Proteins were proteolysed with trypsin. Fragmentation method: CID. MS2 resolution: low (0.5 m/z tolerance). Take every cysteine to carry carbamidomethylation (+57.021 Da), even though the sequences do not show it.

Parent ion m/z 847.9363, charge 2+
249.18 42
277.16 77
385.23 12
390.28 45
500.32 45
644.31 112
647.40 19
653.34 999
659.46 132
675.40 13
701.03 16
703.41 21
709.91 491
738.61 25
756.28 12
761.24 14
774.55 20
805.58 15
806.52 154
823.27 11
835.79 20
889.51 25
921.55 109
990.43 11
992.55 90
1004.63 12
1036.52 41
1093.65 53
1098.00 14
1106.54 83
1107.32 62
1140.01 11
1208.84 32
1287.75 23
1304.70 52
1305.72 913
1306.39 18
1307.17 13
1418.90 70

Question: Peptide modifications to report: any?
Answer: Yes, namely a heavy SILAC label on R14.

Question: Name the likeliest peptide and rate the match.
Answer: YIIPDTADFPYTIR[+10.0083]
P(correct): 99%

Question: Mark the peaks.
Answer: y5 = 659.46, y6 = 806.52, y7 = 921.55, y8 = 992.55, y9 = 1093.65, y10 = 1208.84, y11 = 1305.72, y11 2+ = 653.34, y12 = 1418.90, y12 2+ = 709.91, b2 = 277.16, b3 = 390.28, b6 = 703.41, b7 = 774.55, b8 = 889.51, b9 = 1036.52, y11-H2O = 1287.75, y11-H2O 2+ = 644.31, a2 = 249.18

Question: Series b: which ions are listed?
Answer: b2, b3, b6, b7, b8 and b9.

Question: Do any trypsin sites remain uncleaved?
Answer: None were missed.